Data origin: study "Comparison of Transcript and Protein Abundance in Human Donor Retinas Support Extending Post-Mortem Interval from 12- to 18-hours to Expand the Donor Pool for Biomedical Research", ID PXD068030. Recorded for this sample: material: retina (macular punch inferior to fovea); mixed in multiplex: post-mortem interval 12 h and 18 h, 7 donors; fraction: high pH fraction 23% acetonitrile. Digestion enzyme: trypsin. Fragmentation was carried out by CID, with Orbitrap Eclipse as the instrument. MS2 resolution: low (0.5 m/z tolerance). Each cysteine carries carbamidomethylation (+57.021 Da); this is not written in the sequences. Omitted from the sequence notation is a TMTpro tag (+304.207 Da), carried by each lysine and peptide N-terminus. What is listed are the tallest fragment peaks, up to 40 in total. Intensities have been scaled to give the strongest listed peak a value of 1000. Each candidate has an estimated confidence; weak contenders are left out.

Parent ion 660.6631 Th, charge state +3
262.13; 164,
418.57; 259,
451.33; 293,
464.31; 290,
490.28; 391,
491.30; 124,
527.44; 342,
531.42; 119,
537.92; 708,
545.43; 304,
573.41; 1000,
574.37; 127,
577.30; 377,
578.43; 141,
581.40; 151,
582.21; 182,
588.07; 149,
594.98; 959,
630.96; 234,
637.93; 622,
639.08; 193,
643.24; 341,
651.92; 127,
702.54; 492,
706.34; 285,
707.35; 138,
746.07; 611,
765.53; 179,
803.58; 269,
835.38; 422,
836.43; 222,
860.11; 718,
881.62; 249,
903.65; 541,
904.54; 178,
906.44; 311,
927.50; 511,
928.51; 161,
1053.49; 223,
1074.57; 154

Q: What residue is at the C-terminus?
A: Arginine, symbol R.

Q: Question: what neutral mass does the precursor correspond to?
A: A neutral mass of 1978.967 Da follows from (m/z − 1.00728) × 3.

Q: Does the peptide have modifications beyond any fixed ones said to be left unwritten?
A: None.

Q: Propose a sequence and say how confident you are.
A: YISCVFAEESDLSR
Reliability: 99%

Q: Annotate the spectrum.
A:
| m/z | ion |
|---|---|
| 262.13 | y2 |
| 418.57 | y7++ |
| 464.31 | b5++ |
| 490.28 | y4 |
| 491.30 | y4 M+1 |
| 527.44 | y9++ |
| 573.41 | b7++ |
| 577.30 | y5 |
| 578.43 | y5 M+1 |
| 581.40 | b2 |
| 637.93 | b8++ |
| 702.54 | b9++ |
| 706.34 | y6 |
| 707.35 | y6 M+1 |
| 746.07 | b10++ |
| 803.58 | b11++ |
| 835.38 | y7 |
| 836.43 | y7 M+1 |
| 860.11 | b12++ |
| 903.65 | b13++ |
| 906.44 | y8 |
| 927.50 | b5 |
| 928.51 | b5 M+1 |
| 1053.49 | y9 |
| 1074.57 | b6 |

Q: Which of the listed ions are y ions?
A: y2, y4, y5, y6, y7, y8 and y9.

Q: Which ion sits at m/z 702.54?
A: The ion b9++ gives the peak at m/z 702.54; it corresponds to the first 9 residues (YISCVFAEE), charge 2+.

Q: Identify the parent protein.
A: General transcription factor 3C polypeptide 1 (GTF3C1, Q12789), residues 428 to 441.